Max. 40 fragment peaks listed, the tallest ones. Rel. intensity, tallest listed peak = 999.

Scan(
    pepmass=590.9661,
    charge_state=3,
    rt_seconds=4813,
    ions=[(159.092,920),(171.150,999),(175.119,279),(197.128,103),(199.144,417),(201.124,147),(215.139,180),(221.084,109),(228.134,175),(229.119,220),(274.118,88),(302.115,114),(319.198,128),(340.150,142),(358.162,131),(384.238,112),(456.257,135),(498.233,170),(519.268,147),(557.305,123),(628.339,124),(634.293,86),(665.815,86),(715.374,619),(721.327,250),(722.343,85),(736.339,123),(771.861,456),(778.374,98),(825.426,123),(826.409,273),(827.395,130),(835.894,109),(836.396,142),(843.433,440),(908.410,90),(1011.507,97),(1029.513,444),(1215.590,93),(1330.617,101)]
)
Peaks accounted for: 159.092 imm. W, 171.150 a2, 199.144 b2, 201.124 y2-NH3, 229.119 VE internal, 274.118 DW-CO internal, 302.115 DW internal, 319.198 y3, 340.150 ELD-H2O internal, 358.162 ELD internal, 456.257 y4, 557.305 y5, 628.339 y6, 665.815 y11 2+, 715.374 y7, 825.426 y8-H2O, 826.409 y8-NH3, 843.433 y8, 1011.507 y9-H2O, 1029.513 y9, 1215.590 y10, 1330.617 y11
Peptide matches:
  VVELDWWQSATHTAK	confident
Modified residues: none | Elemental formula: C81H119N21O24 | Monoisotopic mass: 1769.8737 Da | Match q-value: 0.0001 | Precursor neutral mass: 1769.876 Da | Order taken from the database: E3-L4, T13-K15

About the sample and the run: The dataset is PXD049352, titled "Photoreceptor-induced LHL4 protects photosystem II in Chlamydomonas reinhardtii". The sample analysed here came from Chlamydomonas reinhardtii. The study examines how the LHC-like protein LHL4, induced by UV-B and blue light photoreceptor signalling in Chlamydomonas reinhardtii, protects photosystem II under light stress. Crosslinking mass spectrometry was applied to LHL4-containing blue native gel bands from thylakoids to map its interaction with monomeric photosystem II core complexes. Digestion was done with trypsin. For these measurements the instrument was Orbitrap Exploris 480.